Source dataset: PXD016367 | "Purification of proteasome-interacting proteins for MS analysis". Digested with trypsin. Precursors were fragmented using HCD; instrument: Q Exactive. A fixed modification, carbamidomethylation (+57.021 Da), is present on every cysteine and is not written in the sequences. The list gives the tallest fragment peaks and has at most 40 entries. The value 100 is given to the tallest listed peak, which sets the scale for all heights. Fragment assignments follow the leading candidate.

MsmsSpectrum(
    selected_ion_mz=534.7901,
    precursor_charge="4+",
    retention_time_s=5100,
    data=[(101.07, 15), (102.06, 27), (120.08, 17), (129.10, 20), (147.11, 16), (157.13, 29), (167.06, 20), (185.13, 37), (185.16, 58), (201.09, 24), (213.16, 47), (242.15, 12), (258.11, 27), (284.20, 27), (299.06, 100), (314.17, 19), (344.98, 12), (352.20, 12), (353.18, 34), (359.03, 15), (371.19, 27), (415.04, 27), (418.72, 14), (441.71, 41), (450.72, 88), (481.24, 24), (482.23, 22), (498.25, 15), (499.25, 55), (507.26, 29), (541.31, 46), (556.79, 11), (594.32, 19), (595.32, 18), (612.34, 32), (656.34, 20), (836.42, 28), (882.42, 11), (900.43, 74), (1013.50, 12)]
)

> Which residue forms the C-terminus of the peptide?
That is lysine (K).

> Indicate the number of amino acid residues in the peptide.
18 residues in total.

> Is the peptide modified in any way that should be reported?
Yes, specifically oxidation on M13 and deamidation on N14.

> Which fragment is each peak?
y1+ +K at 147.11, y4+ +HKE at 541.31, y5+ +N[+0.9840] at 656.34, y7+ +PM[+15.9949] at 900.43, y7++ at 450.72, y8+ +L at 1013.50, y8++ at 507.26, y9++ +V at 556.79, b2+ +QI at 242.15, b4+ +QE at 499.25, b5+ +L at 612.34, y1-H2O+ at 129.10, y7-CH4SO+ at 836.42, y7-H2O+ at 882.42, y7-CH4SO++ at 418.72, y7-H2O++ at 441.71, y8-H2O++ at 498.25, b3-H2O+ at 352.20, b3-NH3+ at 353.18, b4-H2O+ at 481.24, b4-NH3+ at 482.23, b5-H2O+ at 594.32, a1+ at 101.07, AI-CO internal at 157.13, AI internal at 185.13, LV-CO internal at 185.16, EA internal at 201.09, LV internal at 213.16, QE internal at 258.11, AIV internal at 284.20, EAI internal at 314.17, IQE internal at 371.19, E immonium at 102.06

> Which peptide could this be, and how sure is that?
QIQELVEAIVLPM[+15.9949]N[+0.9840]HKEK
Assignment confidence: 90%
Other contenders: QIQELVEAIVLP[+15.9949]MN[+0.9840]HKEK (5%)

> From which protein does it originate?
26S proteasome regulatory subunit 6A (PSMC3, P17980), residues 194 to 211.

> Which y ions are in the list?
y1, y4, y5, y7, y8 and y9.

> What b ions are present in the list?
b2, b4 and b5.

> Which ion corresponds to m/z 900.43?
The ion at m/z 900.43 is y7+, corresponding to the last 7 residues (PMNHKEK), charge 1+.